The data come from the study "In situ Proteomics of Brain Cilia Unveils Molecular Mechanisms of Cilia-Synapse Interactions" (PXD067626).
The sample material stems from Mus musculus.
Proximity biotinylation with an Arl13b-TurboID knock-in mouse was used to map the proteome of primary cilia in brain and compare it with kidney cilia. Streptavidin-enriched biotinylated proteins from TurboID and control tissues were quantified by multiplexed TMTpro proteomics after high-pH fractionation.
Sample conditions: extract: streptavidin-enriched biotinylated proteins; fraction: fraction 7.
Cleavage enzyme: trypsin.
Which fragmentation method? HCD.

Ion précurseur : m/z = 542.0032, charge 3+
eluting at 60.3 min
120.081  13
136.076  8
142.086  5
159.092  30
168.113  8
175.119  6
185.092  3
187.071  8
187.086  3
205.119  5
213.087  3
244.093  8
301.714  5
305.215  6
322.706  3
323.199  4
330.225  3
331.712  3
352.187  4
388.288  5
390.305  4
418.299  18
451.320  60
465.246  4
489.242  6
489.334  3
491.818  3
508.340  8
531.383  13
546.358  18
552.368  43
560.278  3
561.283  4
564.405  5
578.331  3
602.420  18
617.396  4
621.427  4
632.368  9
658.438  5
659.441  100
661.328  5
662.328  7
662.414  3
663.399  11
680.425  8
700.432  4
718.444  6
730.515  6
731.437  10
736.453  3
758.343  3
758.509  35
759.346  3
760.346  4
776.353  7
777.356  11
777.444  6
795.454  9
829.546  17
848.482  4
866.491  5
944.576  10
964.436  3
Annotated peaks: y1 +K[+304.2071] at 451.32; y2 +T at 552.37; y3 +Q at 680.43; y4 +D at 795.45; y5 +A at 866.49; b1 +[+304.2071]-L at 418.30; b2 +L at 531.38; b3 +A at 602.42; b4 +G at 659.44; b5 +V at 758.51; b6 +A at 829.55; b7 +D at 944.58; y3-H2O at 662.41; y3-NH3 at 663.40; y3-H2O^2+ at 331.71; y4-H2O at 777.44; y5-H2O at 848.48; a1 at 390.31; a5 at 730.52; AD internal at 187.07; DQ internal at 244.09; cleaved tag at 305.22
Proposed peptide: [+304.2071]-LLAGVADQTK[+304.2071], 99%
PTMs: a TMTpro tag on the N-terminus and a TMTpro tag on K10
Calculated mass: 1622.9853 Da
Mass error: +1.5 ppm
Taxon: Mus musculus
Specificity: one end was not made by the enzyme
Residues whose order the peaks leave open: none